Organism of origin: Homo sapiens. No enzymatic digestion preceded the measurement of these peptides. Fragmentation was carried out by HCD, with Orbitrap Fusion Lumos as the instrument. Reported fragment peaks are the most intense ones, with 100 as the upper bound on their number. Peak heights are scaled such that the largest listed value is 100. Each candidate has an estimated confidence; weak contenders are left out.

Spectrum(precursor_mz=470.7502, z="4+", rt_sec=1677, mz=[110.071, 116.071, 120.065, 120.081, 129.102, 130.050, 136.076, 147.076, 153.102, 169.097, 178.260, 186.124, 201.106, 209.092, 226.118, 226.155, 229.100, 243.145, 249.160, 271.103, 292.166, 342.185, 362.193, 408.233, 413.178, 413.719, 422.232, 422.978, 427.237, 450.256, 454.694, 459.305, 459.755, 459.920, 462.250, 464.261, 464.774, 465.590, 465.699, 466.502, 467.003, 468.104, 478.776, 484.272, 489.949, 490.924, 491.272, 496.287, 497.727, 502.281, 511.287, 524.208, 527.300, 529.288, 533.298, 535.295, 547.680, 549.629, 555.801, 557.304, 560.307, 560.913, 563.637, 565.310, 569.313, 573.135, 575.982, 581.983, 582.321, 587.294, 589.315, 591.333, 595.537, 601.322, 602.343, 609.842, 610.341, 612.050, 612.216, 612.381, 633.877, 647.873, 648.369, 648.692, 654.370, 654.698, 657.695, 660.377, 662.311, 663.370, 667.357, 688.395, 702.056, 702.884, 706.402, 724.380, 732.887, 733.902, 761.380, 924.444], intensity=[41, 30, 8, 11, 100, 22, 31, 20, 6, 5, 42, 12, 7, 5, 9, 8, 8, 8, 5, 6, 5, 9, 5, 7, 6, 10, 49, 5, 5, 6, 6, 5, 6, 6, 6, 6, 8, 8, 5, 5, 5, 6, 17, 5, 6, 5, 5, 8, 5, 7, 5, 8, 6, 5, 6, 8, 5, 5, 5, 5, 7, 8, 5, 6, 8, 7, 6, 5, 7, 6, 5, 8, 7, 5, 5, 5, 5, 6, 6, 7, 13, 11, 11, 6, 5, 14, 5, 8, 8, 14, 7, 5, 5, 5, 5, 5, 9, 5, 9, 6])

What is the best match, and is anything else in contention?
NKHGGVIHIYVDKNSAQ [99%]

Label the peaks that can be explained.
110.07: immonium H; 130.05: y1-17; 136.08: immonium Y; 147.08: y1; 226.12: b2-17; 243.15: b2; 362.19: b3-18; 413.72: b8-17^2; 422.23: b8^2; 478.78: b9^2; 527.30: internal-IHIY; 560.31: b10^2; 589.32: y16^3; 609.84: b11^2; 610.34: b11^2 13C; 662.31: y6; 667.36: b12^2; 688.40: b7-18; 706.40: b7; 761.38: y7; 924.44: y8

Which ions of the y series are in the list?
y1, y6, y7, y8 and y16.

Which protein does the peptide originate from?
RNA-binding protein 39 (RBM39, Q14498), residues 455 to 471.